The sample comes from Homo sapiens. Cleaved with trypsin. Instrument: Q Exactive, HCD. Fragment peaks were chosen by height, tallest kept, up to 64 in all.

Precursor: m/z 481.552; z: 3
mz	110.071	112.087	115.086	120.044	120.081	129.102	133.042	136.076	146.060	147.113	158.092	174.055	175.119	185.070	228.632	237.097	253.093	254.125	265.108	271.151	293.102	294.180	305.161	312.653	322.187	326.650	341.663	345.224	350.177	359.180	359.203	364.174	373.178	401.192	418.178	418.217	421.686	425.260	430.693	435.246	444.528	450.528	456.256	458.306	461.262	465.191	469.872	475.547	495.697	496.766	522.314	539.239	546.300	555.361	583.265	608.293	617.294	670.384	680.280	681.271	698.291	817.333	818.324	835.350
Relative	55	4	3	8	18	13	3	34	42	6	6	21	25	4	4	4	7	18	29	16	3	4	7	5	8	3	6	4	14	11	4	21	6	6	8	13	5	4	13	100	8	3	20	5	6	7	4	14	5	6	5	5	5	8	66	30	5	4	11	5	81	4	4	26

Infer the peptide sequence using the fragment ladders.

The precursor, m/z 481.552 with charge state 3+, has neutral mass 1441.634 Da.

y ladder (C-terminus first), start = water + proton (19.018):
y1 175.119: +156.101 = R
y2 322.187: +147.068 = F
y4 583.265: +261.078 = a gap that may be C(+57.02) + T, or M(+15.99) + N (this step gives no order)
y5 698.291: +115.026 = D
y6 835.350: +137.059 = H
MH+ minus the last y ion: 607.29 = a gap of unknown composition

We read the b series from the N-terminus, starting from a proton (1.007):
b2 271.151: +270.144 = a gap that may be N + R (this step gives no order)
b3 418.217: +147.066 = F
b4 608.293: +190.076 = W(+3.99)

Result: [gap 270.144]FW(+3.99)HD[gap 261.078]FR, incomplete where a mass is shown.

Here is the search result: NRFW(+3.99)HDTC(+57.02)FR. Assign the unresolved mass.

- NR: calculated 270.144, observed 270.144
- TC(+57.02): calculated 261.078, observed 261.078
Peptide mass: 1441.631 Da (calculated).

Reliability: 90%
Interpreted peaks: y_1 (175.119); y_2 (322.187); y_4 (583.265); y_5 (698.291); y_6 (835.350); y_6^2 (418.178); b_2 (271.151); b_3 (418.217); b_4 (608.293); b_5^2 (373.178); b_6^2 (430.693); y_1-NH3 (158.092); y_2-NH3 (305.161); y_3-NH3 (465.191); y_5-H2O (680.280); y_5-NH3 (681.271); y_6-H2O (817.333); y_6-NH3 (818.324); b_2-NH3 (254.125); b_3-NH3 (401.192); b_5-H2O^2 (364.174); b_6-H2O^2 (421.686); precursor-H2O^3 (475.547); internal HD (253.093); Imm-H (110.071); Imm-R-NH3 (112.087); Imm-F (120.081); Imm-C(cam) (133.042)